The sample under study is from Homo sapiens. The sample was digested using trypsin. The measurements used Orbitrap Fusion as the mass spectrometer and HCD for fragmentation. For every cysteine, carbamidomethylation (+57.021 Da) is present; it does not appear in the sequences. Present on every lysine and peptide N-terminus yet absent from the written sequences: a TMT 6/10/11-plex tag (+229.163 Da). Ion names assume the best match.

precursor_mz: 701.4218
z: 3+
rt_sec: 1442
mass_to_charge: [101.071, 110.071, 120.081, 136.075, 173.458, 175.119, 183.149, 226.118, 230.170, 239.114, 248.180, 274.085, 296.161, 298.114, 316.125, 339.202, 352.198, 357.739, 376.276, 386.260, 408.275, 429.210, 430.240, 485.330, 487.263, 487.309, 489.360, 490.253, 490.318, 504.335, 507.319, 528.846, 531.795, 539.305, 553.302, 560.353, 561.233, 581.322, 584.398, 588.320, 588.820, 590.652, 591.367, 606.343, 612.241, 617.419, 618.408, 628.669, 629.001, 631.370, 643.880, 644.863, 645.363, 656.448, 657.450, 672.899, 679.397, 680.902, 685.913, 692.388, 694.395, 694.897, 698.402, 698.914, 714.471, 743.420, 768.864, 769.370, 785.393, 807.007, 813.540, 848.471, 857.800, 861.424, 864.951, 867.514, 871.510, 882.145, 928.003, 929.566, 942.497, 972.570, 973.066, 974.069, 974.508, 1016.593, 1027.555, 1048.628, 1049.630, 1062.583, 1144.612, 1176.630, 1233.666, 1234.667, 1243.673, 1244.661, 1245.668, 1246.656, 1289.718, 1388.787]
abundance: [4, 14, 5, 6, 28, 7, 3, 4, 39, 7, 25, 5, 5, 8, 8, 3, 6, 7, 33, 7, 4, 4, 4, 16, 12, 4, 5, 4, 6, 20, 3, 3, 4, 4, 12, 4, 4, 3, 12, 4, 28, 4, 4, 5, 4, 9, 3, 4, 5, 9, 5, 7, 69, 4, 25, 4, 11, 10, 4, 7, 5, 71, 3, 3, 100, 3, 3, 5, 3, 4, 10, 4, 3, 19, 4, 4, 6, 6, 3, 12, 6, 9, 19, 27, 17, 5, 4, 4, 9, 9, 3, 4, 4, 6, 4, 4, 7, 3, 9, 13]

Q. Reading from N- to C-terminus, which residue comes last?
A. Lysine, i.e. K.

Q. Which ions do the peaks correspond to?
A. 101.071 [immonium Q] | 230.170 [intact tag] | 339.202 [internal-PIQ] | 357.739 [y4++] | 376.276 [y1] | 487.309 [y2-NH3] | 490.253 [b2] | 504.335 [y2] | 553.302 [b5++] | 588.820 [b6++] | 617.419 [y3] | 645.363 [b7++] | 694.897 [b8++] | 714.471 [y4] | 743.420 [b9++] | 807.007 [y10++] | 813.540 [y5] | 1176.630 [b6] | 1289.718 [b7] | 1388.787 [b8]

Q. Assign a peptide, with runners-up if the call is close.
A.
1) MEEKEALVPIQK (confidence 0.99)

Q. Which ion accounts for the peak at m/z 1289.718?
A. The ion b7 gives the peak at m/z 1289.718; it corresponds to the first 7 residues (MEEKEAL), charge 1+.

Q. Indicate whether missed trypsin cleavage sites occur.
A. 1 found, after K4.

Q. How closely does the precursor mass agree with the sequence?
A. Expected m/z 701.4215; deviation +0.5 ppm.

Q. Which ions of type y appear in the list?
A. y1, y2, y3, y4, y5 and y10.